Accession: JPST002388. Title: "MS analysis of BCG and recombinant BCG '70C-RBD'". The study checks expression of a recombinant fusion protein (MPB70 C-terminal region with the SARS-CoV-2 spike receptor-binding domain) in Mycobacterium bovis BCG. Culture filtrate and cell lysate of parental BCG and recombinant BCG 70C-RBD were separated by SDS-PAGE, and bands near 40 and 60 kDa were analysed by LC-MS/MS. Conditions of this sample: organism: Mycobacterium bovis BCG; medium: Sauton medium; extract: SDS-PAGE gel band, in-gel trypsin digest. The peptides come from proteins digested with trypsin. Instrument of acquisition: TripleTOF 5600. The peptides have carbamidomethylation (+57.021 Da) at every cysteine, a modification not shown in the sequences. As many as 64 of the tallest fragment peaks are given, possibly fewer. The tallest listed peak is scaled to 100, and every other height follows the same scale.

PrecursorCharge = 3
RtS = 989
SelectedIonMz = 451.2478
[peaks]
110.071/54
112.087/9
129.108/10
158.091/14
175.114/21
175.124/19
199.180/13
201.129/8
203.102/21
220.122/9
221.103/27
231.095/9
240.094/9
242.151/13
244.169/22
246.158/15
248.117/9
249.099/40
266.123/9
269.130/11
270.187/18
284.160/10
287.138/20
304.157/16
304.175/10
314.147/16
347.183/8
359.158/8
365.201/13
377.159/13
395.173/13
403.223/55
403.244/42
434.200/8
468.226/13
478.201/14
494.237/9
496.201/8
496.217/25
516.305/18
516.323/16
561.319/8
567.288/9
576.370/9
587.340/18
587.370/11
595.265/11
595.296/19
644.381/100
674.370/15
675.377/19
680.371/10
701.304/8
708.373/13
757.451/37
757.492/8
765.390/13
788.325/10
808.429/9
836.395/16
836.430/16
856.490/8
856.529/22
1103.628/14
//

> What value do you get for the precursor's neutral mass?
1350.722 Da; that is (m/z − 1.00728) times 3.

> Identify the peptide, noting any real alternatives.
TEQHVLGAIVER
Assignment confidence: high, 99%

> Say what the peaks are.
Imm-H = 110.071, Imm-R-NH3 = 112.087, y1-NH3 = 158.091, a2 = 203.102, b2 = 231.095, b4-NH3^2 = 240.094, internal-LGA = 242.151, internal-QH = 266.123, y2-NH3 = 287.138, y2 = 304.157, b3 = 359.158, y3 = 403.223, b4-H2O = 478.201, internal-EQHV = 494.237, b4 = 496.217, y4 = 516.305, y10^2 = 561.319, y5 = 587.340, y6 = 644.381, a6 = 680.371, b6 = 708.373, y7 = 757.451, b7 = 765.390, a8 = 808.429, b8 = 836.430, y8 = 856.529, y10-H2O = 1103.628

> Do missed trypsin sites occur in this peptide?
None present.

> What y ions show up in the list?
y2, y3, y4, y5, y6, y7, y8 and y10.

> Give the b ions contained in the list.
b2, b3, b4, b6, b7 and b8.